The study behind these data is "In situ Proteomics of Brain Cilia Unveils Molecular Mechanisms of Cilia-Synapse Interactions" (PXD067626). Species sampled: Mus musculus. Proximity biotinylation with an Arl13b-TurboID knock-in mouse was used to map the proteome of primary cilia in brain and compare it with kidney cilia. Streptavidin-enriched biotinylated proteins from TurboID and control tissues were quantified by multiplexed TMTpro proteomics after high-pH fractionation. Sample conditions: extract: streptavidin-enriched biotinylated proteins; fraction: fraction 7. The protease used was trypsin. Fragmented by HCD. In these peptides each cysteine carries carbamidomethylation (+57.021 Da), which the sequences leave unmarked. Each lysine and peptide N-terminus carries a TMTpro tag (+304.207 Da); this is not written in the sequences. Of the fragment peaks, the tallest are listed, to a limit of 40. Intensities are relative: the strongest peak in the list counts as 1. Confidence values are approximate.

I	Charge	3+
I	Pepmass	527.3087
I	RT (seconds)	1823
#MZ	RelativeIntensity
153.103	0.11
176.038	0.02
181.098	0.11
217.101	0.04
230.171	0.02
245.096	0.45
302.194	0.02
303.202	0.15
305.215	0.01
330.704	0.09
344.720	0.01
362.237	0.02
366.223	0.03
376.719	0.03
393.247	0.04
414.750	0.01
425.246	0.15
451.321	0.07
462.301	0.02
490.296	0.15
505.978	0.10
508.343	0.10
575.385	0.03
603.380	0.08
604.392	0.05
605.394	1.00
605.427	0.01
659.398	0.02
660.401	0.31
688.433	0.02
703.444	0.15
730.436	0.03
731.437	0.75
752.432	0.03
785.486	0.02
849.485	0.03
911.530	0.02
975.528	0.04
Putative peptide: GQIGAPM[Oxidation]PGK - very strong
Molecular formula: C57[13C]14H120N14[15N]4O19S; Precursor mass error: -0.4 ppm; Matched intensity: 88%; Cleavages seen: 9 of 9; Order not shown by the fragments: none
Matched peaks:
- 217.10: int. PM[Oxidation]-CO
- 245.10: int. PM[Oxidation]
- 303.20: y3++
- 305.22: whole tag
- 344.72: y4-CH4SO++
- 362.24: b1
- 376.72: y4++
- 393.25: y5-CH4SO++
- 425.25: y5++
- 451.32: y1
- 462.30: a2
- 490.30: b2
- 505.98: precursor-CH4SO+++
- 508.34: y2
- 575.39: a3
- 603.38: b3
- 605.39: y3
- 660.40: b4
- 688.43: y4-CH4SO
- 703.44: a5
- 731.44: b5
- 752.43: y4
- 785.49: y5-CH4SO
- 849.49: y5
- 911.53: b7-CH4SO
- 975.53: b7